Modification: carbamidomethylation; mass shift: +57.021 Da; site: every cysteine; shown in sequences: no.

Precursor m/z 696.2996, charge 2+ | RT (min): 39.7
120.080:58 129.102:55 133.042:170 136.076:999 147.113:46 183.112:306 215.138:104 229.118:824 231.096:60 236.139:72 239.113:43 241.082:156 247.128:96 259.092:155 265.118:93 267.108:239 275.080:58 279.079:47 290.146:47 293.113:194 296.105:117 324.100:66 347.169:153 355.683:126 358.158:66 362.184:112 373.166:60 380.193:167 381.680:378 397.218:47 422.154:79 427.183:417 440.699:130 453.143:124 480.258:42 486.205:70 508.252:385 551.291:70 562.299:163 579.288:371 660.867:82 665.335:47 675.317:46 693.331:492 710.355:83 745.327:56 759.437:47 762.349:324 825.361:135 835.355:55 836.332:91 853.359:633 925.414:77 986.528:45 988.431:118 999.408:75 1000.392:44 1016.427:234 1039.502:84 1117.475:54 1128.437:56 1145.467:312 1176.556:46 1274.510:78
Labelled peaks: 247.128 -> y2; 267.108 -> b2; 380.193 -> b3; 508.252 -> b4; 579.288 -> b5; 290.146 -> b5^2; 693.331 -> b6; 347.169 -> b6^2; 853.359 -> b7; 427.183 -> b7^2; 1016.427 -> b8; 1145.467 -> b9; 1274.510 -> b10; 229.118 -> y2-18; 358.158 -> y3-18; 362.184 -> b3-18; 675.317 -> b6-18; 835.355 -> b7-18; 836.332 -> b7-17; 999.408 -> b8-17; 1128.437 -> b9-17; 239.113 -> a2; 480.258 -> a4; 551.291 -> a5; 665.335 -> a6; 825.361 -> a7; 988.431 -> a8; 1117.475 -> a9; 231.096 -> int EE-28; 241.082 -> int EE-18; 259.092 -> int EE; 265.118 -> int YE-28; 275.080 -> int NC; 293.113 -> int YE; 296.105 -> int CY-28; 324.100 -> int CY; 422.154 -> int YEE; 453.143 -> int CYE; 133.042 -> imm C(cam); 136.076 -> imm Y
Best candidate: HELQANCYEEV, 99%
Mods: only the fixed ones
Formula: C58H86N16O22S
Theoretical neutral mass: 1390.5823 Da
Intensity explained: 75%
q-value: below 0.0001
Species: Homo sapiens
Neutral mass: 1390.585 Da

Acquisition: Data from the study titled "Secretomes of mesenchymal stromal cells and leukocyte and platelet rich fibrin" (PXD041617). Taxon: Homo sapiens. Sample details: material: L-PRF conditioned medium; extract: conditioned medium, 3 kDa ultrafiltration. enzyme=trypsin. Recorded with HCD fragmentation (instrument: LTQ Orbitrap Elite).